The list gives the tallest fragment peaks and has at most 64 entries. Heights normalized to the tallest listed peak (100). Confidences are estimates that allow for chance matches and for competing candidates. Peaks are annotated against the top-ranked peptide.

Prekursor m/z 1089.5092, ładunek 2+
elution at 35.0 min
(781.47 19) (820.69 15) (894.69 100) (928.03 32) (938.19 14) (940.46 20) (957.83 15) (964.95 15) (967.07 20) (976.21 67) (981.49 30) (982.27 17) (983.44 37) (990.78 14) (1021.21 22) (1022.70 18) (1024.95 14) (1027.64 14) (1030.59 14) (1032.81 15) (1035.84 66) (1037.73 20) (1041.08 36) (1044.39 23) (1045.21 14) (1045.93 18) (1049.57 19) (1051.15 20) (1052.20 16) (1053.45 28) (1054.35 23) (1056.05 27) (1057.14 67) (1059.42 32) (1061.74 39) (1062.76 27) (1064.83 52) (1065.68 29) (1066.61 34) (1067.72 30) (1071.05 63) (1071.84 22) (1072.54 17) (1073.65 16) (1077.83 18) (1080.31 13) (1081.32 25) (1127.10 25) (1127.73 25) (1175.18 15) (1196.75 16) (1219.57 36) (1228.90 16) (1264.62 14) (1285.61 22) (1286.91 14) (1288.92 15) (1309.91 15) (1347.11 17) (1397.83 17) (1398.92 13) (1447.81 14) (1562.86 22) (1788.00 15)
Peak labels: {"y6": 781.47, "y15^2": 894.69, "y16^2": 976.21, "y8": 983.44, "y17^2": 1032.81, "y10": 1219.57, "b11-18": 1264.62, "b12": 1397.83, "b12 iso1": 1398.92, "y12": 1447.81, "y13": 1562.86, "y15": 1788.00}
First choice: NIYPKDEVHVSDEFSENR - 90%
Mods: none; Matched intensity: 23%; Residues whose order the peaks leave open: P4-K5, E7-V8, H9-V10, S11-D12, E13-R18

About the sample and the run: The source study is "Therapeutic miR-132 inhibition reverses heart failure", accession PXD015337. Species sampled: Rattus norvegicus. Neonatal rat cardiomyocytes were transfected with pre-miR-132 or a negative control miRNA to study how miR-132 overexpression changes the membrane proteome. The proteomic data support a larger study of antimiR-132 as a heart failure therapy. Sample conditions: material: neonatal rat cardiomyocytes, membrane protein fraction. The enzyme used for digestion was trypsin. The instrument in this experiment was Orbitrap Fusion Lumos. Fragment m/z values are accurate only to about 0.5.